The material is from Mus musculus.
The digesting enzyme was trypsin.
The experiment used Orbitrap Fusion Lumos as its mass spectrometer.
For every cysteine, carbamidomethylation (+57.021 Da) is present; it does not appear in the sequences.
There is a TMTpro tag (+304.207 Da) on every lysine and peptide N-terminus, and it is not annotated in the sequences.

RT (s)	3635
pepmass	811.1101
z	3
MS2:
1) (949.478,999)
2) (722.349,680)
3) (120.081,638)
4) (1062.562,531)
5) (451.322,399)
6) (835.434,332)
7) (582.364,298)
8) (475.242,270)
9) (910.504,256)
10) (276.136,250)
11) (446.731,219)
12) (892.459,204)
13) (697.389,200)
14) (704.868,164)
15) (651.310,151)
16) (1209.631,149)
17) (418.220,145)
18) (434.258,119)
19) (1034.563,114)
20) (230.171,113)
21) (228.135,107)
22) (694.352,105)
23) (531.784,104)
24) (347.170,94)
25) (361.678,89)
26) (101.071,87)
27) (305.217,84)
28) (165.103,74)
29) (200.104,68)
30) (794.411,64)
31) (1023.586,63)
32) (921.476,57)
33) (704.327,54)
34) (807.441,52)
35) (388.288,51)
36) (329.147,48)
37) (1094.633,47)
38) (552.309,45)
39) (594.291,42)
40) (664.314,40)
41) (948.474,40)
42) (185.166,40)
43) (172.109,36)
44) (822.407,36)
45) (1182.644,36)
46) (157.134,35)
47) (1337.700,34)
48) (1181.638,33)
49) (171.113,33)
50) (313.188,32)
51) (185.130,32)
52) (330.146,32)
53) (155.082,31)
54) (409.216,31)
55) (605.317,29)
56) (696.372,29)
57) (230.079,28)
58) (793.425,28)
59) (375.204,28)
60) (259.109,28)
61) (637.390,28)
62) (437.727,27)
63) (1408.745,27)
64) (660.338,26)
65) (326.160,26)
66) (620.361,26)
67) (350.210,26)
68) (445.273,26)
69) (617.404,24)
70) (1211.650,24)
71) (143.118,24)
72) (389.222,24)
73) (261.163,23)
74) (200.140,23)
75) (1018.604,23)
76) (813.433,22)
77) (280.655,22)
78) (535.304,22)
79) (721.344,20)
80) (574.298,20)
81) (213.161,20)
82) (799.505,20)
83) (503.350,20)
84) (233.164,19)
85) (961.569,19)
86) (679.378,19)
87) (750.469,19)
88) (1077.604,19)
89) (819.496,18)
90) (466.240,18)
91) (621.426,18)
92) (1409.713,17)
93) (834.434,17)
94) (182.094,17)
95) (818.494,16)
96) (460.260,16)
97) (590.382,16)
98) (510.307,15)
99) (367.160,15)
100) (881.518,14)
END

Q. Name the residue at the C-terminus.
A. K, that is, lysine.

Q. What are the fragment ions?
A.
  451.322 y1 +K
  582.364 y2 +M
  697.389 y3 +D
  910.504 y5 +VN
  1023.586 y6 +I
  1094.633 y7 +A
  434.258 b1 +E
  594.291 b2 +C
  651.310 b3 +G
  722.349 b4 +A
  835.434 b5 +L
  892.459 b6 +G
  949.478 b7 +G
  1062.562 b8 +L
  1209.631 b9 +F
  1337.700 b10 +Q
  679.378 y3-H2O
  793.425 y4-H2O
  794.411 y4-NH3
  1077.604 y7-NH3
  694.352 a4
  807.441 a5
  921.476 a7
  1034.563 a8
  1181.638 a9
  143.118 internal LG-CO
  157.134 internal AL-CO
  171.113 internal LG
  172.109 internal QA-CO
  185.130 internal AL
  185.166 internal IV-CO
  200.104 internal QA
  213.161 internal IV
  228.135 internal LGG
  230.079 internal ND
  233.164 internal LF-CO
  261.163 internal LF
  276.136 internal FQ
  313.188 internal QAI
  329.147 internal VND
  347.170 internal FQA
  375.204 internal GGLF
  389.222 internal LFQ
  460.260 internal LFQA
  101.071 immonium Q
  120.081 immonium F
  305.217 tag ion
  1182.644 a9 iso1

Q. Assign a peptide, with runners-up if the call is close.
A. ECGALGGLFQAIVNDMK [very strong]

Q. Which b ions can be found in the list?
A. b1, b2, b3, b4, b5, b6, b7, b8, b9 and b10.

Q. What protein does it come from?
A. Protein MTSS 2 (Mtss2, Q6P9S0), residues 7 to 23.

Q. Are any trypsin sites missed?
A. Count: 0.

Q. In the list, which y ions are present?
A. y1, y2, y3, y5, y6 and y7.